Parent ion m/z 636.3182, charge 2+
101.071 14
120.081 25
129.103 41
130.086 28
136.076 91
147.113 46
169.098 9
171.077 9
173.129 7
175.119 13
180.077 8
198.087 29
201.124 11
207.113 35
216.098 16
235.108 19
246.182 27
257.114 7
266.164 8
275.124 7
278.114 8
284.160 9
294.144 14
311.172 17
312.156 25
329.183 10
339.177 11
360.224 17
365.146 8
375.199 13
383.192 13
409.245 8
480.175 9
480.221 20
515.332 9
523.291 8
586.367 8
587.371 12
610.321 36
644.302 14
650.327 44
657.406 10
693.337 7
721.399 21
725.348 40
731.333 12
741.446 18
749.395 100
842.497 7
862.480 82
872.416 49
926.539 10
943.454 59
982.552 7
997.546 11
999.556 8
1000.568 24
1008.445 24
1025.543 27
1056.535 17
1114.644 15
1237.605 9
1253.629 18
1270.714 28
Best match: QSIAFDSYNVK (0.99)
Modified residues: none
Monoisotopic mass: 1270.6194 Da
Error: +1.9 ppm
Bonds covered: 9 of 10
Neutral mass: 1270.622 Da
Peak assignments:
m/z 101.071: a1
m/z 120.081: imm F
m/z 129.103: y1-18
m/z 130.086: y1-17
m/z 136.076: imm Y
m/z 147.113: y1
m/z 173.129: internal SI-28
m/z 198.087: b2-18
m/z 201.124: internal SI
m/z 216.098: b2
m/z 246.182: y2
m/z 278.114: internal YN
m/z 311.172: b3-18
m/z 312.156: b3-17
m/z 329.183: b3
m/z 360.224: y3
m/z 365.146: internal SYN
m/z 383.192: b4-17
m/z 480.175: internal DSYN
m/z 523.291: y4
m/z 610.321: y5
m/z 644.302: b6-18
m/z 725.348: y6
m/z 731.333: b7-18
m/z 872.416: y7
m/z 943.454: y8
m/z 1008.445: b9-18
m/z 1056.535: y9

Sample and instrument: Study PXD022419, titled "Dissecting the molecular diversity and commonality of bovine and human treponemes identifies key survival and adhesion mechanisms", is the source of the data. Recorded for this sample: organism: Treponema phagedenis; material: cell pellet. Digestion: trypsin. Analysis was carried out on Q Exactive.